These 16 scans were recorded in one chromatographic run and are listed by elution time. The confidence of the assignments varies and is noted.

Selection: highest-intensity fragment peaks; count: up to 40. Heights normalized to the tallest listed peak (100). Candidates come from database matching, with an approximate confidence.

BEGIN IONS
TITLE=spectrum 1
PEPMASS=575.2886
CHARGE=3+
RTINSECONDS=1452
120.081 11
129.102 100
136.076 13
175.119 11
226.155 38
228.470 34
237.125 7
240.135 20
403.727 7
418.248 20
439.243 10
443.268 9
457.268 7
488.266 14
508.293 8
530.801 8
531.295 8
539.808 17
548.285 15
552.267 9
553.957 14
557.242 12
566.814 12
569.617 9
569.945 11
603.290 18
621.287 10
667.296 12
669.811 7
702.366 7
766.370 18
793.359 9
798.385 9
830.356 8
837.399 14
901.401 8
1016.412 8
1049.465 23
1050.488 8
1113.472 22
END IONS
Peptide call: KEKPKPDAYDMM(ox)VR
Chance of being right: 55%
Other contenders: KEKPKPDAYDM(ox)MVR - 45%
Fragment annotation (best match): 136.076 [imm(Y)], 175.119 [y1+], 240.135 [b2-H2O+], 403.727 [b7-NH3++], 439.243 [b8-NH3++], 488.266 [y4-CH4SO+], 552.267 [y4+], 553.957 [parent-CH4SO+++], 557.242 [y9++], 569.617 [parent-NH3+++], 603.290 [y5-CH4SO+], 621.287 [y10++], 667.296 [y5+], 669.811 [y11++], 766.370 [b13-H2O++], 798.385 [y13++], 830.356 [y6+], 837.399 [y7-CH4SO+], 901.401 [y7+], 1016.412 [y8+], 1113.472 [y9+]

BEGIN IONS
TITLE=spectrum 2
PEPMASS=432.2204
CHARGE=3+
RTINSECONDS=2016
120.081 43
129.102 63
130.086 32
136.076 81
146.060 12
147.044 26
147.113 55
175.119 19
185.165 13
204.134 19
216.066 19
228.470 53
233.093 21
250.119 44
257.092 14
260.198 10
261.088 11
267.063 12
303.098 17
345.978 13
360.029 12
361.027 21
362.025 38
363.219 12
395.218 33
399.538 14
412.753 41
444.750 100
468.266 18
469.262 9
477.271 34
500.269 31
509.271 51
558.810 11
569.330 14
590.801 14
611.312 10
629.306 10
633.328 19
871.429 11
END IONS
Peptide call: NYEVRPEM(ox)LK
Chance of being right: 99%
Mods: oxidation on M8
Residues whose order the peaks leave open: P6-M8
Fragment annotation: 129.102 [y1-H2O+], 130.086 [y1-NH3+], 136.076 [imm(Y)], 147.113 [y1+], 250.119 [a2+], 260.198 [y2+], 261.088 [b2-NH3+], 363.219 [y6-CH4SO++], 395.218 [y6++], 412.753 [y7-CH4SO++], 444.750 [y7++], 477.271 [y8-CH4SO++], 500.269 [y8-H2O++], 509.271 [y8++], 558.810 [y9-CH4SO++], 569.330 [y5-CH4SO+], 590.801 [y9++], 633.328 [y5+]

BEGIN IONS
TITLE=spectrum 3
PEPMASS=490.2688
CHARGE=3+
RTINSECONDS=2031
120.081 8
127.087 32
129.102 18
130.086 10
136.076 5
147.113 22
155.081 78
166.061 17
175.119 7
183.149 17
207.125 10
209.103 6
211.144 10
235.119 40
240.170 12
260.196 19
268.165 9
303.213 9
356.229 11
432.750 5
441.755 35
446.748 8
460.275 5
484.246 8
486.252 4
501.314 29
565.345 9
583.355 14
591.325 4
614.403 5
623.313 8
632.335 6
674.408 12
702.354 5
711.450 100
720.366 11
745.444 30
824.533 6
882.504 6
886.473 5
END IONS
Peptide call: REPTVSSFYVKR
Chance of being right: 90%
Mods: none
Residues whose order the peaks leave open: R1-T4, S6-F8, Y9-V10
Fragment annotation: 120.081 [imm(F)], 136.076 [imm(Y)], 175.119 [y1+], 303.213 [y2+], 484.246 [b4+], 565.345 [y4+], 886.473 [y7+]

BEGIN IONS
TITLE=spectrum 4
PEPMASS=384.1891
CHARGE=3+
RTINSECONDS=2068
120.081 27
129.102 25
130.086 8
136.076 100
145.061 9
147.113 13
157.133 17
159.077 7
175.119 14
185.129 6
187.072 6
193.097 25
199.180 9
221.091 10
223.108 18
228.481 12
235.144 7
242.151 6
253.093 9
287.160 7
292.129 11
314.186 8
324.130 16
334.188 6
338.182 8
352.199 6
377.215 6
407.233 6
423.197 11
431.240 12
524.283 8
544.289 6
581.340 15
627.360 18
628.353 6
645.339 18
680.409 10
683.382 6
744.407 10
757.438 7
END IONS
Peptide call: SGESYPVHFK
Chance of being right: 90%
Mods: none
Residues whose order the peaks leave open: S1-G2, E3-Y5, P6-V7, H8-F9
Fragment annotation: 120.081 [imm(F)], 129.102 [y1-H2O+], 130.086 [y1-NH3+], 136.076 [imm(Y)], 145.061 [b2+], 147.113 [y1+], 314.186 [y5++], 334.188 [int. PVH], 431.240 [y3+], 627.360 [y5+]

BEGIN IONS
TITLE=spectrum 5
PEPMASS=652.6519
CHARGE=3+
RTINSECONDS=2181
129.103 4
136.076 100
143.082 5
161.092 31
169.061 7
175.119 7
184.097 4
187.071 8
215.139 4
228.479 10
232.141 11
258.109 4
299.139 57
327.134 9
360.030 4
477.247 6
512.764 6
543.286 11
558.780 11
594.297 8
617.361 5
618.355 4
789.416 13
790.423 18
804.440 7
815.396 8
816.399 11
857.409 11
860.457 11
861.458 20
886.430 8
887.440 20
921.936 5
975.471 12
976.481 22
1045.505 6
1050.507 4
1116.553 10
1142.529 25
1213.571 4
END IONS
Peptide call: LEDEEARGSGGAGALPEAAR
Chance of being right: 60%
Other contenders: something unlisted - 40%
Fragment annotation: 175.119 [y1+], 215.139 [a2+], 543.286 [y5+], 857.409 [y18++], 921.936 [y19++]

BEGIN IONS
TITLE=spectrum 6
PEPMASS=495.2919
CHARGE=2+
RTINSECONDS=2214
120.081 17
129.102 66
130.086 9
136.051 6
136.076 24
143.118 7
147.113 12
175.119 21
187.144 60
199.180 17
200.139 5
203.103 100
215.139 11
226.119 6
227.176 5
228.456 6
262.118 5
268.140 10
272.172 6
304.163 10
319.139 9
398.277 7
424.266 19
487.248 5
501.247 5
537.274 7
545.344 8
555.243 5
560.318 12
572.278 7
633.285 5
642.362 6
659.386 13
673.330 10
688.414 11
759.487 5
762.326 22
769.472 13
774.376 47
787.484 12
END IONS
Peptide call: KNFGIKVPS
Chance of being right: 90%
Mods: none
Residues whose order the peaks leave open: K1-I5, P8-S9
Fragment annotation: 120.081 [imm(F)], 203.103 [y2+], 226.119 [b2-NH3+], 319.139 [int. NFG], 398.277 [int. GIKV], 560.318 [b5+], 688.414 [b6+], 759.487 [a7+], 769.472 [b7-H2O+], 787.484 [b7+]

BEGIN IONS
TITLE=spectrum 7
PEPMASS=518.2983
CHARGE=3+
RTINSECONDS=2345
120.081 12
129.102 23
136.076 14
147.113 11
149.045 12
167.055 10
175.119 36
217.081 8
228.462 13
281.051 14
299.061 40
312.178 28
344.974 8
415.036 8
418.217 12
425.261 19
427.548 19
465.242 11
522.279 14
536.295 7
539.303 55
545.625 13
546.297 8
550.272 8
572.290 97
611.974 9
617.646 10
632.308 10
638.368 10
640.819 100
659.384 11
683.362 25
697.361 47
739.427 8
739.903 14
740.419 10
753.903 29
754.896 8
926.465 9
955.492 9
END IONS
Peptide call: DKNLPNVIINEKR
Chance of being right: 90%
Mods: none
Residues whose order the peaks leave open: D1-I8, N10-K12
Fragment annotation: 175.119 [y1+], 546.297 [y4+], 659.384 [y5+]

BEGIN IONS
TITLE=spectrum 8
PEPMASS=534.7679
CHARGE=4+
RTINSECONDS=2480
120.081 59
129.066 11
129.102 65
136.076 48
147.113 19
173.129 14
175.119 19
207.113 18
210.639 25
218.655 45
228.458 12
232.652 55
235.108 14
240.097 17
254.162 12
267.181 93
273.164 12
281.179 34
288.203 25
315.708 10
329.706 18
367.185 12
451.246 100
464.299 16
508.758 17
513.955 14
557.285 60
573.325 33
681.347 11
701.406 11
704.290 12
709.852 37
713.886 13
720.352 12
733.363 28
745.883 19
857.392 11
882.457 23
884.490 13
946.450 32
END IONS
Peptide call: QQEGFKGTFPDAREQEIR
Chance of being right: 90%
Mods: none
Residues whose order the peaks leave open: Q1-K6, T8-F9, A12-E16
Fragment annotation: 120.081 [imm(F)], 175.119 [y1+], 240.097 [b2-NH3+], 288.203 [y2+], 451.246 [y7++], 508.758 [y8++], 557.285 [y9++], 681.347 [y11++], 709.852 [y12++]

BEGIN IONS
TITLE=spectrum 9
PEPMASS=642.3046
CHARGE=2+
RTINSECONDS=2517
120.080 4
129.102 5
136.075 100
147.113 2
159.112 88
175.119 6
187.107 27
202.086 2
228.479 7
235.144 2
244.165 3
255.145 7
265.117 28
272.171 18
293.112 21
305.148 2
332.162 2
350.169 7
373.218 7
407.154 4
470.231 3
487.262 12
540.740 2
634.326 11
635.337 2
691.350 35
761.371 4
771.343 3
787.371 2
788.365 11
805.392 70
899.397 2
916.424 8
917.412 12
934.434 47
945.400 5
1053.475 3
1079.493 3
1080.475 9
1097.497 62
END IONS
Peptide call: SVYENGFNTPR
Chance of being right: 99%
Mods: none
Residues whose order the peaks leave open: S1-V2
Fragment annotation: 120.080 [imm(F)], 136.075 [imm(Y)], 159.112 [a2+], 175.119 [y1+], 187.107 [b2+], 255.145 [y2-NH3+], 265.117 [int. YE-CO], 272.171 [y2+], 293.112 [int. YE], 332.162 [b3-H2O+], 350.169 [b3+], 373.218 [y3+], 407.154 [int. YEN], 470.231 [y4-NH3+], 487.262 [y4+], 540.740 [y9-NH3++], 634.326 [y5+], 691.350 [y6+], 788.365 [y7-NH3+], 805.392 [y7+], 916.424 [y8-H2O+], 917.412 [y8-NH3+], 934.434 [y8+], 1079.493 [y9-H2O+], 1080.475 [y9-NH3+], 1097.497 [y9+]

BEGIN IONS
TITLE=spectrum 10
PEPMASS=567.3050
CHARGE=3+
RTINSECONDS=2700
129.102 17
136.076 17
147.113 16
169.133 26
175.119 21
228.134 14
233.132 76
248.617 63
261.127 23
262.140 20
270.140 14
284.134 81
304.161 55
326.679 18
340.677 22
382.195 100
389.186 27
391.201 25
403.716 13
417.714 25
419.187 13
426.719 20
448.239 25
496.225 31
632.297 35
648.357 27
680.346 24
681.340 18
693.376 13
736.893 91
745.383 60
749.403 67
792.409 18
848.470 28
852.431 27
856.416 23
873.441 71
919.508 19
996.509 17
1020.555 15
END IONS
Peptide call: VQSVEQIREVASGAAR
Chance of being right: 60%
Other contenders: something unlisted - 40%
Fragment annotation: 175.119 [y1+], 228.134 [b2+], 693.376 [y13++], 736.893 [y14++], 792.409 [y15-NH3++]

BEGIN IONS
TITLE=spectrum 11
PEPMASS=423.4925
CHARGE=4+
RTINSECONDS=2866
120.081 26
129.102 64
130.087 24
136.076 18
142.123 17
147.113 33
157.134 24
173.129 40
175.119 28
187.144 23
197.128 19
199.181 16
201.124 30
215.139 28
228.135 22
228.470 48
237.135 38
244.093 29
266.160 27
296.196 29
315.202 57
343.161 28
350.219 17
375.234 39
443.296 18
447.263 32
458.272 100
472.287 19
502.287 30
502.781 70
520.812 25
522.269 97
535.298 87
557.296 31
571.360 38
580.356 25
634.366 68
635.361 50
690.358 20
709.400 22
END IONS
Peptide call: LTVQDIQALEHKPAK
Chance of being right: 99%
Mods: none
Residues whose order the peaks leave open: L1-T2, V3-D5, I6-Q7, A8-L9, P13-A14
Fragment annotation: 129.102 [y1-H2O+], 130.087 [y1-NH3+], 147.113 [y1+], 187.144 [a2+], 197.128 [b2-H2O+], 201.124 [y2-NH3+], 215.139 [b2+], 237.135 [y6+++], 296.196 [b3-H2O+], 315.202 [y3+], 343.161 [int. VQD], 443.296 [y4+], 447.263 [y8++], 502.287 [y9-H2O++], 502.781 [y9-NH3++], 557.296 [b5+], 580.356 [y5+], 709.400 [y6+]
Another precursor seems to contribute: VHIGQVIM(ox)SIR, 3+, precursor 423.58. Ions: 175.119 [y1+], 350.219 [b3+], 375.234 [y3+], 522.269 [y4+], 535.298 [b5+], 634.366 [b6+]

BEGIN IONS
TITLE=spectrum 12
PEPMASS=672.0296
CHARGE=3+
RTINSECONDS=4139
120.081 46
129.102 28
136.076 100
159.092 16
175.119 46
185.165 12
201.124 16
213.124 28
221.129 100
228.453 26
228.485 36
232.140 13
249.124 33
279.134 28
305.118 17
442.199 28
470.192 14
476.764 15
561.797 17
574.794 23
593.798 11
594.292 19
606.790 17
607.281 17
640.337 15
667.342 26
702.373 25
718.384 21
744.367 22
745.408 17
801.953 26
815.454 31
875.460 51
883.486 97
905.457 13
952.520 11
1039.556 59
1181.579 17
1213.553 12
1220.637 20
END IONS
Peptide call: TFYLIRPASANISLYER
Chance of being right: 90%
Mods: none
Residues whose order the peaks leave open: T1-F2, I5-R6, P7-I12, S13-E16
Fragment annotation: 120.081 [imm(F)], 136.076 [imm(Y)], 175.119 [y1+], 201.124 [int. IS], 221.129 [a2+], 249.124 [b2+], 667.342 [y5+], 745.408 [y13++], 801.953 [y14++], 883.486 [y15++], 1220.637 [y11+]

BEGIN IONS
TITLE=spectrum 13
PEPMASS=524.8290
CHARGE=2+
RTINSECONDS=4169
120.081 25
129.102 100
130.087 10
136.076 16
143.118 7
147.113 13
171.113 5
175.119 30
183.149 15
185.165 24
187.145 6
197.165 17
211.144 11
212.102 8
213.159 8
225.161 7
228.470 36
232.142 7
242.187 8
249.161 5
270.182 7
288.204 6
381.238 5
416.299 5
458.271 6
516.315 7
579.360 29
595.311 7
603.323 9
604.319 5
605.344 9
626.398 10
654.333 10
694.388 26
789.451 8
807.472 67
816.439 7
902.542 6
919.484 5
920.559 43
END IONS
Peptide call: KIIYRDLK
Chance of being right: 99%
Mods: none
Residues whose order the peaks leave open: Y4-D6
Fragment annotation: 129.102 [y1-H2O+], 130.087 [y1-NH3+], 136.076 [imm(Y)], 147.113 [y1+], 225.161 [b2-NH3+], 242.187 [b2+], 516.315 [parent-NH3++], 694.388 [y5+], 789.451 [b6+], 807.472 [y6+], 902.542 [b7+], 920.559 [y7+]

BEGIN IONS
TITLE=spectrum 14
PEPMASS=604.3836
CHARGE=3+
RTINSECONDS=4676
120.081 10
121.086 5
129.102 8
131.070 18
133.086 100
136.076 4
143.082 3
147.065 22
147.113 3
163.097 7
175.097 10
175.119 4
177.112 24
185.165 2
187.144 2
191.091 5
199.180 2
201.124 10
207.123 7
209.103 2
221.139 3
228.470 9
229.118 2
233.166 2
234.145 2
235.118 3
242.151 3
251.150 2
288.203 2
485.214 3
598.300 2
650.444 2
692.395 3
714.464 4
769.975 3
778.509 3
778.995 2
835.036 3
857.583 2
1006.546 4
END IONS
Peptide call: AALQELLSKGLIKLVSK
Chance of being right: 90%
Mods: none
Residues whose order the peaks leave open: L3-Q4, E5-K9, G10-V15
Fragment annotation: 129.102 [y1-H2O+], 143.082 [b2+], 147.113 [y1+], 234.145 [y2+], 714.464 [y13++], 769.975 [y14-NH3++], 835.036 [y15++], 857.583 [y8+]

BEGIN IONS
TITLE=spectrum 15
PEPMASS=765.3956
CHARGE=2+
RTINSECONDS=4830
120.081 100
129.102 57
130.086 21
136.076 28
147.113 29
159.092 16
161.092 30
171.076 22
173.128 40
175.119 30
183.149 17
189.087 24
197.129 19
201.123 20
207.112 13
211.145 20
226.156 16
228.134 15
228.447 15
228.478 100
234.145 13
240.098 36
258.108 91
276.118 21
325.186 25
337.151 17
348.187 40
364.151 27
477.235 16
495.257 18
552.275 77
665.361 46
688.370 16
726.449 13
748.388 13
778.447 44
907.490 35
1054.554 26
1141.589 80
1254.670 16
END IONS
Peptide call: TSSISFEILGFNSK
Chance of being right: 99%
Mods: none
Residues whose order the peaks leave open: T1-S2
Fragment annotation: 120.081 [imm(F)], 129.102 [y1-H2O+], 130.086 [y1-NH3+], 147.113 [y1+], 161.092 [a2+], 171.076 [b2-H2O+], 173.128 [int. SI-CO], 189.087 [b2+], 201.123 [int. SI], 234.145 [y2+], 258.108 [b3-H2O+], 276.118 [b3+], 348.187 [y3+], 364.151 [int. SFE], 477.235 [int. ISFE], 495.257 [y4+], 552.275 [y5+], 665.361 [y6+], 778.447 [y7+], 907.490 [y8+], 1054.554 [y9+], 1141.589 [y10+], 1254.670 [y11+]

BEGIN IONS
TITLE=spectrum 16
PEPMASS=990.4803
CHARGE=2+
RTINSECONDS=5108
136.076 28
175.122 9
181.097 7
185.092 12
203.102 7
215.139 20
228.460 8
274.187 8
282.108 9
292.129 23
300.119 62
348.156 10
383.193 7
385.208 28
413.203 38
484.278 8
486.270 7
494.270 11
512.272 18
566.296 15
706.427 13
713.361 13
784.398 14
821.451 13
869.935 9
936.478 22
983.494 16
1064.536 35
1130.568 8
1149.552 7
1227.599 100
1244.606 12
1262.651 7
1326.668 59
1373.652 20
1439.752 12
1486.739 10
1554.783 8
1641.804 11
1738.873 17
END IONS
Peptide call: TTYQIENFAQAFGSQFK
Chance of being right: 99%
Mods: none
Residues whose order the peaks leave open: Y3-Q4, A9-Q10, G13-K17
Fragment annotation: 136.076 [imm(Y)], 185.092 [b2-H2O+], 203.102 [b2+], 292.129 [int. FGS], 348.156 [b3-H2O+], 566.296 [y5+], 713.361 [y6+], 784.398 [y7+], 983.494 [y9+], 1130.568 [y10+], 1244.606 [y11+], 1373.652 [y12+], 1486.739 [y13+]

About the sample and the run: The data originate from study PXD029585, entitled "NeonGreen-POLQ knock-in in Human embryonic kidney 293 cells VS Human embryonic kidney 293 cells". In terms of species, the sample is from Homo sapiens. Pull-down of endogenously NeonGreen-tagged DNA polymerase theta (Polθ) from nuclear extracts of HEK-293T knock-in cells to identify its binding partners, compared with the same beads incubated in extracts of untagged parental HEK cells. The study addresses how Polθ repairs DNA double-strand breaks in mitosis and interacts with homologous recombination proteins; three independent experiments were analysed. Conditions of this sample: strain: HEK-293T; material: nuclear extract; extract: mNeonGreen-Trap immunoprecipitation. Cleavage enzyme: trypsin. Instrument and fragmentation method: Orbitrap Exploris 480, HCD.